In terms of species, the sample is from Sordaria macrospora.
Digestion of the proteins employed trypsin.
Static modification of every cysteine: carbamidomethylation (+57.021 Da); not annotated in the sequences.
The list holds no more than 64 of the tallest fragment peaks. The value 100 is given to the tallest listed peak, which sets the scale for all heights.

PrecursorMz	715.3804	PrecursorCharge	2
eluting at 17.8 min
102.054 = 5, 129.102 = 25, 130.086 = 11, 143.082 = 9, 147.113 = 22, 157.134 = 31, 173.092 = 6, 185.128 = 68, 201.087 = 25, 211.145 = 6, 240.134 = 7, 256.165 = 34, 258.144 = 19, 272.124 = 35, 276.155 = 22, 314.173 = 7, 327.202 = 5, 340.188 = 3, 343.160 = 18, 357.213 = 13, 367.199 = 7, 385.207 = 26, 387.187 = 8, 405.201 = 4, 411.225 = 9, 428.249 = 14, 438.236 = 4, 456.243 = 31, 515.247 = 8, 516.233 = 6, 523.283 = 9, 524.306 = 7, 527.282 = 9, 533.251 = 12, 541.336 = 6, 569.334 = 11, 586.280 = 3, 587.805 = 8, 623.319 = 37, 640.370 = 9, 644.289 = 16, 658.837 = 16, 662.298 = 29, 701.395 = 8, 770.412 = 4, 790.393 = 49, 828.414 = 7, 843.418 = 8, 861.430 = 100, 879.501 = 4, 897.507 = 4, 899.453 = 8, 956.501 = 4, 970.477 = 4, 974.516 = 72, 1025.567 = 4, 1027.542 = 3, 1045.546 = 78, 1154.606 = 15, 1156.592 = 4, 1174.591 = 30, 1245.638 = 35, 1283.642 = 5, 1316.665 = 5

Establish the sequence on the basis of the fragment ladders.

Precursor m/z 715.3804 at 2+ works out to 1428.746 Da neutral mass.

y ions, from the C-terminus, starting at water plus a proton (19.018):
y1 147.113: +128.095 = K
y2 276.155: +129.042 = E
y3 405.201: +129.046 = E
y4 533.251: +128.050 = Q
y5 662.298: +129.047 = E
y6 790.393: +128.095 = K
y7 861.430: +71.037 = A
y8 974.516: +113.086 = L/I
y9 1045.546: +71.030 = A
y10 1174.591: +129.045 = E
y11 1245.638: +71.047 = A
y12 1316.665: +71.027 = A
The gap from the last y ion to the whole peptide (MH+) is 113.09, which corresponds to L/I

Reading the b ions from the N-terminus, with a proton (1.007) as the start:
b2 185.128: +184.121 = possibly A + L/I
b3 256.165: +71.037 = A
b4 385.207: +129.042 = E
b5 456.243: +71.036 = A
b6 569.334: +113.091 = L/I
b7 640.370: +71.036 = A
b9 897.507: +257.137 = possibly E + K, or R + T
b10 1025.567: +128.060 = Q
b11 1154.606: +129.039 = E
b12 1283.642: +129.036 = E
From: last b ion; to: whole peptide (MH+ - H2O); difference: 128.10 = K

The peptide matched here is LAAEALAKEQEEK; its mass is calculated as 1428.746 Da. The ladders do not distinguish L from I.

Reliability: 99%
Explained peaks:
ion	m/z
y7	861.430
y9	1045.546
y8	974.516
b2	185.128
y6	790.393
y11^2+	623.319
y11	1245.638
internal-AAE	272.124
b3	256.165
a2	157.134
b5	456.243
y10	1174.591
y5	662.298
b4	385.207
y1-H2O	129.102
internal-AE	201.087
y2	276.155
y1	147.113
y2-H2O	258.144
internal-AAEA	343.160
y12^2+	658.837
y5-H2O	644.289
b11	1154.606
a5	428.249
a4	357.213
y4	533.251
b6	569.334
y1-NH3	130.086
b7	640.370
internal-AA	143.082
y9^2+	523.283
y3-H2O	387.187
y4-H2O	515.247
y7-H2O	843.418
y10^2+	587.805
internal-EAL	314.173
b4-H2O	367.199
internal-AE-CO	173.092
y4-NH3	516.233
a6	541.336
E immonium	102.054
b12	1283.642
y12	1316.665
b9	897.507
y3	405.201
b10	1025.567
b5-H2O	438.236
y10-H2O	1156.592
b9-H2O	879.501
y8-H2O	956.501
y9-H2O	1027.542